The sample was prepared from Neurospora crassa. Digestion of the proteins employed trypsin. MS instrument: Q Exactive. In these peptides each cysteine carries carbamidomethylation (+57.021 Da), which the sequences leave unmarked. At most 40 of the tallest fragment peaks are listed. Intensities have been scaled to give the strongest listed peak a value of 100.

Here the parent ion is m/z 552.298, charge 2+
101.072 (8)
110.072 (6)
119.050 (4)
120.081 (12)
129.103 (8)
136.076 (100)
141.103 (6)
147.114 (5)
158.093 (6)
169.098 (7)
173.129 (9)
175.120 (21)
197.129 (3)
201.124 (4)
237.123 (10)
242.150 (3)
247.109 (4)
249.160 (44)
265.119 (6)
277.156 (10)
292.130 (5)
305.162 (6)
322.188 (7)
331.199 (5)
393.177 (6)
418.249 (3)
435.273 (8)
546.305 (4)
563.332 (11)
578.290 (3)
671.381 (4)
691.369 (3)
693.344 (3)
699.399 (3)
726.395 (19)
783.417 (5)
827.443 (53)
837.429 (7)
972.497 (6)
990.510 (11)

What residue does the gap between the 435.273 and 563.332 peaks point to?
A gap of 128.059 fits glutamine (Q), residue mass 128.059.

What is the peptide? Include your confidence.
LYTYQLFR
Confidence in the match: almost certain, 99%
Next best: none in contention

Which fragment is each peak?
- imm Q, 101.07
- imm F, 120.08
- imm Y, 136.08
- y1-NH3, 158.09
- y1, 175.12
- int. YT-CO, 237.12
- int. QL, 242.15
- int. YT-H2O, 247.11
- a2, 249.16
- int. YT, 265.12
- b2, 277.16
- int. YQ, 292.13
- y2-NH3, 305.16
- y2, 322.19
- int. TYQ, 393.18
- y3-NH3, 418.25
- y3, 435.27
- y4-NH3, 546.31
- y4, 563.33
- y5, 726.40
- y6, 827.44
- y7-H2O, 972.50
- y7, 990.51

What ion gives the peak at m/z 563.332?
The annotation at m/z 563.332 is y4, which stands for the last 4 residues (QLFR), charge 1+.

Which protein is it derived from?
Protein kinase gsk3 (prk-1, V5ILY7), residues 139 to 146.

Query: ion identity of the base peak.
What appears at m/z 136.076 is imm Y, namely the immonium ion of tyrosine.

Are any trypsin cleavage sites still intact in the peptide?
None.